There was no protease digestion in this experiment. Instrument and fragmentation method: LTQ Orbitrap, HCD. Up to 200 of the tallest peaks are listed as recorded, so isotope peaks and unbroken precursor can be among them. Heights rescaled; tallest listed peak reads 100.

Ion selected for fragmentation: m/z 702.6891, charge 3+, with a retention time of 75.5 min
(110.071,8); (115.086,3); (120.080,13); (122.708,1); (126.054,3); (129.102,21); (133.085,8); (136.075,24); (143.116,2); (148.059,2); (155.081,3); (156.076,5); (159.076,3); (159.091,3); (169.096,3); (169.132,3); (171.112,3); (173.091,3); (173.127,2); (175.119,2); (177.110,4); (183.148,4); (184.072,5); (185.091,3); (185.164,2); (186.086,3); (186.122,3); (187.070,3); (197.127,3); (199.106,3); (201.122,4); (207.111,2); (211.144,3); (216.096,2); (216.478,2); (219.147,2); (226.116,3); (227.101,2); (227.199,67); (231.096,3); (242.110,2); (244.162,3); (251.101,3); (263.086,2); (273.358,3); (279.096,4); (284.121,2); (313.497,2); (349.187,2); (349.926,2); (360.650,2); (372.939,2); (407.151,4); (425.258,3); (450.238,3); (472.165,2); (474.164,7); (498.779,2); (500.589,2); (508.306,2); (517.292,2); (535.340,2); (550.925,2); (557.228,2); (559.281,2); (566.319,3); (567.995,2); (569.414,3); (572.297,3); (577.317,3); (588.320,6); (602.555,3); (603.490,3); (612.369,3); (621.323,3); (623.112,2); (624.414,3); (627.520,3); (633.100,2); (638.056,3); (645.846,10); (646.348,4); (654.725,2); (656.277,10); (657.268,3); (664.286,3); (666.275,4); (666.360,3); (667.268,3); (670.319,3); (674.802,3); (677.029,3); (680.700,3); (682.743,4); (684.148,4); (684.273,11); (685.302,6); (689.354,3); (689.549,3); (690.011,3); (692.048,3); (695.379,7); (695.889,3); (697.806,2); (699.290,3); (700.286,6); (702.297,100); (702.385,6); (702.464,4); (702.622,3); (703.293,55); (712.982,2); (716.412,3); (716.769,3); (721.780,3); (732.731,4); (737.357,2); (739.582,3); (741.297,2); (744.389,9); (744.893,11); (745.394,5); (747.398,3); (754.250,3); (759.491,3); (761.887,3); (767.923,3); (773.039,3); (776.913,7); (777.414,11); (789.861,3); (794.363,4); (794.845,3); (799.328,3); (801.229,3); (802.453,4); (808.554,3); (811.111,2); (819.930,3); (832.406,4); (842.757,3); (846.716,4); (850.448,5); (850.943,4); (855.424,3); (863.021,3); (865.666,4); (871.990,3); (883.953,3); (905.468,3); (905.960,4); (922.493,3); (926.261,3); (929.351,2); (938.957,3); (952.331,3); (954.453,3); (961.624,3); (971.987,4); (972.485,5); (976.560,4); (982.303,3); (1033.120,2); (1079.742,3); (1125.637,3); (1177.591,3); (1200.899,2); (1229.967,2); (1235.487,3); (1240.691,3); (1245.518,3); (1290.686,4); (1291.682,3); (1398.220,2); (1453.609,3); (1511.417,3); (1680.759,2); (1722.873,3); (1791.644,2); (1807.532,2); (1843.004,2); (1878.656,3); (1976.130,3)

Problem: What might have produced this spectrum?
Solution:
- YDQFYVANEFLKYRLH [0.99]

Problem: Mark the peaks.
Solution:
immonium H	110.071
immonium F	120.080
immonium Y	136.075
y1	156.076
a2	251.101
b2	279.096
b3	407.151
y3	425.258
y4	588.320
y10++	645.846
y10++ M+1	646.348
y11++	695.379
y5	716.412
y12++	776.913
y12++ M+1	777.414
b6-NH3	799.328
y13++	850.448
y13++ M+1	850.943
y14-H2O++	905.468
y14-NH3++	905.960
y15++	971.987
y15++ M+1	972.485
y7	976.560
y10	1290.686
y10 M+1	1291.682

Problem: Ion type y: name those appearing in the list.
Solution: y1, y3, y4, y5, y7, y10, y11, y12, y13 and y15.